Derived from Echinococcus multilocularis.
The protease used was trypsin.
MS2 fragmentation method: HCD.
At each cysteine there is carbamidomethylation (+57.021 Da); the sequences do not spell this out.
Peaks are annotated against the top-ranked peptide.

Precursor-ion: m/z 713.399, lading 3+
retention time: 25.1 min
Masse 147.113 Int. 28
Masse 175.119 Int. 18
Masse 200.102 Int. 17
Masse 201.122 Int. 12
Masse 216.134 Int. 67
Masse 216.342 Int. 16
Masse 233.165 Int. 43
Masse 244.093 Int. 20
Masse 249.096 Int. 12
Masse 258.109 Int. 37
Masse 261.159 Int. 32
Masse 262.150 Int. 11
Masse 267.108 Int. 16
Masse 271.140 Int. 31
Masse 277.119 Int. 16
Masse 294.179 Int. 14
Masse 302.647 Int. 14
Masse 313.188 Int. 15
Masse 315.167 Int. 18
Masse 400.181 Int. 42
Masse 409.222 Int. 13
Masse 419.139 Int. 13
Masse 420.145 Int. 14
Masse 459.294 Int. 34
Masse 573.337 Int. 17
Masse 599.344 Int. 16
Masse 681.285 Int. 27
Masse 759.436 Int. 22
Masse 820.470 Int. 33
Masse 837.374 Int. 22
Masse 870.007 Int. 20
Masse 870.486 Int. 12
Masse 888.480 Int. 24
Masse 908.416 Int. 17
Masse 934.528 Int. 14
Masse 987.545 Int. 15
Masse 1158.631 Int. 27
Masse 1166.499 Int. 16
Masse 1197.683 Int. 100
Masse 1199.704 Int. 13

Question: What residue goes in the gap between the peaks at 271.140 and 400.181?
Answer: Difference 129.041, in line with glutamate (E) (residue mass 129.043).

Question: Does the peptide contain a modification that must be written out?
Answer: No, nothing to report.

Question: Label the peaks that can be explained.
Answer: y1 147.113; y4 459.294; y5 573.337; y7 759.436; y8 888.480; y9 987.545; y11 1197.683; y11(2+) 599.344; y16(2+) 820.470; y17(2+) 870.007; y18(2+) 934.528; b3 271.140; b4 400.181; internal AQ 200.102; internal IS 201.122; internal SK 216.134; internal QE 258.109; internal SKP 313.188; internal GGIS 315.167

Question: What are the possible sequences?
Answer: AAQEVGGISKPLVESVNPSKK, very high

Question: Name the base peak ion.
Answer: mz=1197.683; ion=y11; description=the last 11 residues (PLVESVNPSKK), charge 1+